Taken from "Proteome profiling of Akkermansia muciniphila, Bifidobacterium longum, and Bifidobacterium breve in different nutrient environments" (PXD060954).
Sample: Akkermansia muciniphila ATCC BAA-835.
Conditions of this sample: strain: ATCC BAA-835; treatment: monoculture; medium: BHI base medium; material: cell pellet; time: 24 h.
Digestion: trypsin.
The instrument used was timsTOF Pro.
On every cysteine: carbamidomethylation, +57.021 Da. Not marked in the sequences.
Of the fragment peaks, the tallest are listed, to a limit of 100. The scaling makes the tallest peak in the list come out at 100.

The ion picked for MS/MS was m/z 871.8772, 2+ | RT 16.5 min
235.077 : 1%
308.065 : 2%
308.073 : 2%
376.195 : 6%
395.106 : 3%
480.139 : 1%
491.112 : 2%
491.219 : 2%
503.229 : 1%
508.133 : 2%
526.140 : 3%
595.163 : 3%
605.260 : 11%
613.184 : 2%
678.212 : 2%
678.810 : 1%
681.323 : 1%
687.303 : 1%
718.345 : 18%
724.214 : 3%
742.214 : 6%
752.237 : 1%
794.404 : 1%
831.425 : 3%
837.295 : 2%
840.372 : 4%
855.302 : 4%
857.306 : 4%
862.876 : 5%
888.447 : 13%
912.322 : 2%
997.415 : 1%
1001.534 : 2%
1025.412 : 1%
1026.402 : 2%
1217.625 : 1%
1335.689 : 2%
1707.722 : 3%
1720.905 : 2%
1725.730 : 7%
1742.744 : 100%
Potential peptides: {"CM[Oxidation]SMSELGIINDSNR": "almost certain, 98%"}
Cleavages seen: 11 of 14 | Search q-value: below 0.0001 | From protein: Phosphoglucomutase/phosphomannomutase alpha/beta/alpha domain I (Amuc_0155, B2ULV5) | Residues: 383-397 | Neutral mass: 1741.740 Da
Interpreted peaks: 308.07 (b_2), 376.20 (y_3), 395.11 (b_3), 491.22 (y_4), 508.13 (b_4-H2O), 526.14 (b_4), 595.16 (b_5-H2O), 605.26 (y_5), 613.18 (b_5), 718.35 (y_6), 724.21 (b_6-H2O), 742.21 (b_6), 831.43 (y_7), 837.30 (b_7-H2O), 855.30 (b_7), 862.88 (p-H2O++), 888.45 (y_8), 912.32 (b_8), 997.42 (a_9), 1001.53 (y_9), 1025.41 (b_9), 1217.63 (y_11), 1742.74 (p)